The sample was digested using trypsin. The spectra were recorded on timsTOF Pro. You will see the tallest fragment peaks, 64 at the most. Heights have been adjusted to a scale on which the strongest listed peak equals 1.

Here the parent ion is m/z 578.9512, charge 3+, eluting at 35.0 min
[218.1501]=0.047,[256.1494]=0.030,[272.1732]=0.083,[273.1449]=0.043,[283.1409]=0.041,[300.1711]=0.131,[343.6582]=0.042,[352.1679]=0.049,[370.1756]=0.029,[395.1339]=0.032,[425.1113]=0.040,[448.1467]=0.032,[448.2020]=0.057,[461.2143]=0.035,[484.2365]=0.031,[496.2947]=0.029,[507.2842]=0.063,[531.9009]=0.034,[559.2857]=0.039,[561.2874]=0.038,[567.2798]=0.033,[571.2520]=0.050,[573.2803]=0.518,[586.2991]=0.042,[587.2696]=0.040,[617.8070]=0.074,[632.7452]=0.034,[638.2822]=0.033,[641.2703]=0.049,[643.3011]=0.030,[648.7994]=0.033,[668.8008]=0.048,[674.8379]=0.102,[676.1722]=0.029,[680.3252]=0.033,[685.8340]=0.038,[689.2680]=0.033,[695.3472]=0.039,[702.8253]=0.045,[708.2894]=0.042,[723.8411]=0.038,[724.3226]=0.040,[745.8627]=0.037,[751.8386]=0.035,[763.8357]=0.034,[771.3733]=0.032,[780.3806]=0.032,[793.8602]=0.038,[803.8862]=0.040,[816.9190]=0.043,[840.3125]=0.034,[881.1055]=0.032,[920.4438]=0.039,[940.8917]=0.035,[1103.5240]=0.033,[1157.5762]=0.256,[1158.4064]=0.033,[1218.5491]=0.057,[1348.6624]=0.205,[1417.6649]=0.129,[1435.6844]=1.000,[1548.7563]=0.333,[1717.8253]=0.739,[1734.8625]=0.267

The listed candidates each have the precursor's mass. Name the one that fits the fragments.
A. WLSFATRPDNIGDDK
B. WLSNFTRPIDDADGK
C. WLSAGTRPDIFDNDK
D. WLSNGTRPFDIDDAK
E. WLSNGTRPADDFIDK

(D)

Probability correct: 0.99
Marked peaks:
  218.15 y2
  272.17 a2
  300.17 b2
  448.20 y4
  561.29 y5
  573.28 precursor-NH3^3
  617.81 y11^2
  674.84 y12^2
  920.44 y8
  1348.66 y12
  1417.66 y13-H2O
  1435.68 y13
  1548.76 y14